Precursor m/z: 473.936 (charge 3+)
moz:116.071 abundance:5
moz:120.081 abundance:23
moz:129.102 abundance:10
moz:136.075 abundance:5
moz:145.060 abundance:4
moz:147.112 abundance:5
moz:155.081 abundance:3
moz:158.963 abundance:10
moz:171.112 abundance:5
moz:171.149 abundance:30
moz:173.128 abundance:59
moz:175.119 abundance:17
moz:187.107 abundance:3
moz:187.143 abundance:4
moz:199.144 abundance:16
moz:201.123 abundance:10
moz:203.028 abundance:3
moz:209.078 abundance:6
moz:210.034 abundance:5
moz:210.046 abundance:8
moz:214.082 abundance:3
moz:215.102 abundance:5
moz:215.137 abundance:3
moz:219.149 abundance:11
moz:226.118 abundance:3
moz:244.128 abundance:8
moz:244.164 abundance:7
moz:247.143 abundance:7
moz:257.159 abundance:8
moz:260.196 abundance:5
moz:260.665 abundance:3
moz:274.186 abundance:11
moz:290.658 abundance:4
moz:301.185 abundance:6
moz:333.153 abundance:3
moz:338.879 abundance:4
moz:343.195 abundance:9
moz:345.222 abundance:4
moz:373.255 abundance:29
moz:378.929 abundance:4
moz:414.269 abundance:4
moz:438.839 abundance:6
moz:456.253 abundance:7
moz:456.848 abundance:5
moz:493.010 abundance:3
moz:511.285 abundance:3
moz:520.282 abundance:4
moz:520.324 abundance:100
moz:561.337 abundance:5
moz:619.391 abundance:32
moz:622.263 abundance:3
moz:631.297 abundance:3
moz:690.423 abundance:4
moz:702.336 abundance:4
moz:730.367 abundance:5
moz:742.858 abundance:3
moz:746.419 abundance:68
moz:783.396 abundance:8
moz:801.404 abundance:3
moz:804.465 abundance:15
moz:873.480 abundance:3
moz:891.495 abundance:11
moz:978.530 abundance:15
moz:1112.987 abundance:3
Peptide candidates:
  VVSGVSSGGAVFVVR (confidence 0.99)
Matched intensity: 56%
From protein: ABC uptake transporter, substrate-binding protein (NVIE_028050, A0A060HUG7)
Measured neutral mass: 1418.786 Da
Order not shown by the fragments: S3-G4
Ions assigned: 120.08 (Imm-F), 145.06 (int SG), 171.11 (int AV), 171.15 (a2), 175.12 (y1), 187.11 (int VS), 199.14 (b2), 219.15 (int VF-CO), 226.12 (int VSG-H2O), 244.13 (int VSG), 247.14 (int VF), 257.16 (y2-NH3), 260.67 (y4++), 274.19 (y2), 343.20 (b4), 373.26 (y3), 511.29 (b6-H2O), 520.32 (y4), 619.39 (y5), 690.42 (y6), 730.37 (b9), 783.40 (b10-H2O), 801.40 (b10), 804.47 (y8), 873.48 (y9-H2O), 891.50 (y9), 978.53 (y10)

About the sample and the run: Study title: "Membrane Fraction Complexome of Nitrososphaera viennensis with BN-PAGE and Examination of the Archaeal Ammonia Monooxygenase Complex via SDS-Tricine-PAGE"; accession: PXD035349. The sample material stems from Nitrososphaera viennensis EN76. The study characterises the membrane protein complexes of the ammonia-oxidizing archaeon Nitrososphaera viennensis to determine the subunit composition of the ammonia monooxygenase (AMO) complex. Membrane proteins from bioreactor-grown cells were separated by blue native PAGE, and gel bands were analysed by proteomics. The main AMO band was further resolved by SDS-Tricine-PAGE, and an AmoC band was digested with trypsin, chymotrypsin or GluC to distinguish AmoC homologs. Recorded for this sample: strain: EN76; material: membrane fraction; medium: freshwater medium with ammonium chloride and pyruvate; setting: continuous bioreactor culture; extract: n-dodecyl-beta-D-maltoside solubilised membrane proteins, gel bands. The proteins were cleaved with trypsin. Instrument: Q Exactive HF. Fragment m/z values are singly charged equivalents where a charge could be assigned, and as recorded otherwise.